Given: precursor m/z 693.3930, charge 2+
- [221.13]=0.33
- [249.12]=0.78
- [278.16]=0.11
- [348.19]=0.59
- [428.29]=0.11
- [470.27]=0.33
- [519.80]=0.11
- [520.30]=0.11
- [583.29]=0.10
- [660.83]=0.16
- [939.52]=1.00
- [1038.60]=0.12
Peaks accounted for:
428.29,y4
939.52,y9
470.27,y9++
1038.60,y10
519.80,y10++
249.12,b2
348.19,b3
221.13,a2
583.29,internal PGKNDA
520.30,y10++ 13C
Likeliest peptide: TFVVPGKNDAPLK 90%
Mods: none | Share of listed intensity explained: 93% | Backbone bonds with an ion: 4 of 12 | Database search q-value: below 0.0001 | Protein: Metallophosphoesterase TT1561-like domain-containing protein (aq_1956, O67769) | Location: 92-104 | Taxon: Aquifex aeolicus | Precursor neutral mass: 1384.771 Da | Order not shown by the fragments: T1-F2, P5-D9, A10-K13

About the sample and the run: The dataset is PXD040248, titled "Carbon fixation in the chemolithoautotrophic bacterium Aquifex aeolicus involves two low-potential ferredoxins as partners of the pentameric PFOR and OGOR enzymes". Derived from Aquifex aeolicus. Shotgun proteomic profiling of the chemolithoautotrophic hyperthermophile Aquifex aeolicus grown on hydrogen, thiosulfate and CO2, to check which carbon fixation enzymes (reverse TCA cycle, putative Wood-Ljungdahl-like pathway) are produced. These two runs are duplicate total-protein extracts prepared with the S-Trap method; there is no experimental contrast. The protein sample was treated with trypsin for digestion. Acquisition: HCD on Q Exactive.